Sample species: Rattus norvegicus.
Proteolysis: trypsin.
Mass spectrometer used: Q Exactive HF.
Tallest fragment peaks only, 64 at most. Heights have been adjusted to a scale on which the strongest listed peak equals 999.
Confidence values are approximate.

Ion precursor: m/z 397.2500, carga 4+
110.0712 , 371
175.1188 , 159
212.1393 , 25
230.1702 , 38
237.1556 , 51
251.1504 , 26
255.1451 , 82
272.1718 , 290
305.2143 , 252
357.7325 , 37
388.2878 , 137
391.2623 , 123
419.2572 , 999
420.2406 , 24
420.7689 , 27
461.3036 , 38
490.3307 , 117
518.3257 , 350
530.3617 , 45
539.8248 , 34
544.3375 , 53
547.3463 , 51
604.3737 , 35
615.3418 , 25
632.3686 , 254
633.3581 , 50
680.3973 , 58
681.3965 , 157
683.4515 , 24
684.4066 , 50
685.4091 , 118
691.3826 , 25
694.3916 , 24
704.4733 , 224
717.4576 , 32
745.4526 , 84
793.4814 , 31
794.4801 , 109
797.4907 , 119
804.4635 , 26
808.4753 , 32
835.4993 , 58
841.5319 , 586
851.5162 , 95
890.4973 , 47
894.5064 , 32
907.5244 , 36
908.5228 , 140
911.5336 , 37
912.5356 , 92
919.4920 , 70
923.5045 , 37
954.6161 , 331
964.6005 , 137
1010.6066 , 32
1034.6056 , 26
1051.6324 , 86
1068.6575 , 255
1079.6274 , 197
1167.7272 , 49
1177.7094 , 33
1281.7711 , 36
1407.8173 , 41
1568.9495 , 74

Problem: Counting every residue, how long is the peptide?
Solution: Its length is 8 residues.

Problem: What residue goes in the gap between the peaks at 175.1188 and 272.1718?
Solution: The difference is 97.0530, which corresponds to proline (P), residue mass 97.0528.

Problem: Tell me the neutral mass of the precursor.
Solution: M = (m/z − 1.00728) × 4 = 1584.971 Da.

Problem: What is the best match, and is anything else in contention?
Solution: [TMTpro]-NVNLHK[TMTpro]PR
Estimated probability: 99%

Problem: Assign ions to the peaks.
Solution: [(110.0712, "imm. H"), (175.1188, "y1"), (251.1504, "LH internal"), (255.1451, "y2-NH3"), (272.1718, "y2"), (305.2143, "cleaved tag"), (391.2623, "a1"), (419.2572, "b1"), (490.3307, "a2"), (518.3257, "b2"), (530.3617, "K[TMTpro]P internal"), (604.3737, "a3"), (615.3418, "b3-NH3"), (632.3686, "b3"), (683.4515, "LHK[TMTpro] internal"), (704.4733, "y3"), (717.4576, "a4"), (745.4526, "b4"), (797.4907, "NLHK[TMTpro] internal"), (841.5319, "y4"), (954.6161, "y5"), (1051.6324, "y6-NH3"), (1068.6575, "y6"), (1167.7272, "y7")]

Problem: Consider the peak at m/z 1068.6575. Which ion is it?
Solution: The signal at m/z 1068.6575 corresponds to y6, namely the last 6 residues (NLHKPR), charge 1+.

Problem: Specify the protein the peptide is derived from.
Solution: Peroxisomal ATPase PEX1 (Pex1, D3ZZB2), residues 828 to 835.

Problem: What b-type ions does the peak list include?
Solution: b1, b2, b3 and b4.

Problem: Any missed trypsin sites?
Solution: There are none.